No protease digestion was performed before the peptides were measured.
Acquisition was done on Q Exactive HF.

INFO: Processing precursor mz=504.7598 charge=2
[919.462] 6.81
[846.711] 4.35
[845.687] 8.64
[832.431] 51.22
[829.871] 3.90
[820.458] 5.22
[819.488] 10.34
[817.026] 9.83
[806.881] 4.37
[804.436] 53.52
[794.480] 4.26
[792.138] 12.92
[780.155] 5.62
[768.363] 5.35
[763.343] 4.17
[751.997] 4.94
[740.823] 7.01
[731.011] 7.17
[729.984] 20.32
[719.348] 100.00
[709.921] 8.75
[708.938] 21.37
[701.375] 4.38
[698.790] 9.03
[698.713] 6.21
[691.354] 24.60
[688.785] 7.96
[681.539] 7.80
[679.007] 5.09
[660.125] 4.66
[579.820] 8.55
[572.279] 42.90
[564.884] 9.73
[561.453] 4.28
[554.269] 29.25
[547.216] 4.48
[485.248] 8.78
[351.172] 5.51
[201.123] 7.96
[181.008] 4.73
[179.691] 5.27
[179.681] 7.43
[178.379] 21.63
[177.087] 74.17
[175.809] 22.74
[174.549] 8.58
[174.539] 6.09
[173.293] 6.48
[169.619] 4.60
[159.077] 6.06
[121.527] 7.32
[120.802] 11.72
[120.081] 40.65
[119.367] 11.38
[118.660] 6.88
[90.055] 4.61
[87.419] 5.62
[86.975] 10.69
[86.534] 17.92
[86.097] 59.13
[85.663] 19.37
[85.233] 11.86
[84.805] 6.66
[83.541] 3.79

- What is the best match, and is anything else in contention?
  REAQSFISA (almost certain)

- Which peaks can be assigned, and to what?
  90.055 y(1)+; 177.087 y(2)+; 485.248 b(4)+; 572.279 b(5)+; 719.348 b(6)+; 832.431 b(7)+; 919.462 b(8)+; 159.077 y(2)-H2O+; 554.269 b(5)-H2O+; 351.172 b(6)-H2O++; 691.354 a(6)+; 804.436 a(7)+; 201.123 IS internal; 86.097 imm L/I; 120.081 imm F

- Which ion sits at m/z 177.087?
  The ion at m/z 177.087 is y(2)+, corresponding to the last 2 residues (SA), charge 1+.